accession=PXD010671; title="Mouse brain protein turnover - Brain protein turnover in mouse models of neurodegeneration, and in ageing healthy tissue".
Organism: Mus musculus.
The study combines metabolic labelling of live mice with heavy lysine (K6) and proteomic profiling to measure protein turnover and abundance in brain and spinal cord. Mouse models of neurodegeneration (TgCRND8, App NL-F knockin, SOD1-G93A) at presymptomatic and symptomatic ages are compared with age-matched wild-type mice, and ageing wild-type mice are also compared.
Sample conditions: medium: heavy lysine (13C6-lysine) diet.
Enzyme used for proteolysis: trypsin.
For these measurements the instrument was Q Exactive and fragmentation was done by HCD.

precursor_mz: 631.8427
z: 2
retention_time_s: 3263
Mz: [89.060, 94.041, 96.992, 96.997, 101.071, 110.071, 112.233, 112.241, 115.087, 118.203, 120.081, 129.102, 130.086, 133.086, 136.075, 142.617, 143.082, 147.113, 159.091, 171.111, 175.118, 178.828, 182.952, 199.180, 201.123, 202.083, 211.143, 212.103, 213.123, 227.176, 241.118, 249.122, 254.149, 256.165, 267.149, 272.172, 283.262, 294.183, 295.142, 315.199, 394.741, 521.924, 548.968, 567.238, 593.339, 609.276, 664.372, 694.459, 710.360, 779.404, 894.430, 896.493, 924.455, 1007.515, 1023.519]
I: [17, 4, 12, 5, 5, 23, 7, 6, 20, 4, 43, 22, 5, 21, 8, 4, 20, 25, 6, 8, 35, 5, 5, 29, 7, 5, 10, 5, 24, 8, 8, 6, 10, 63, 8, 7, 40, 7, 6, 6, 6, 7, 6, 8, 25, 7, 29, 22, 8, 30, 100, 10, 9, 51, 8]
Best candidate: AALIDDAFSLAR (0.99)
Modified residues: none
Monoisotopic mass: 1261.6667 Da
Share of listed intensity explained: 52%
Backbone bonds with an ion: 7 of 11
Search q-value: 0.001
Protein match: Thyrotropin-releasing hormone-degrading ectoenzyme (Trhde, Q8K093)
Organism: Mus musculus
Order taken from the database: F8-A11
Fragment matches: 175.118 -> y1+ | 593.339 -> y5+ | 664.372 -> y6+ | 779.404 -> y7+ | 894.430 -> y8+ | 1007.515 -> y9+ | 143.082 -> b2+ | 256.165 -> b3+ | 115.087 -> a2+ | 199.180 -> internal-LI-CO | 201.123 -> internal-SL | 227.176 -> internal-LI | 120.081 -> Imm-F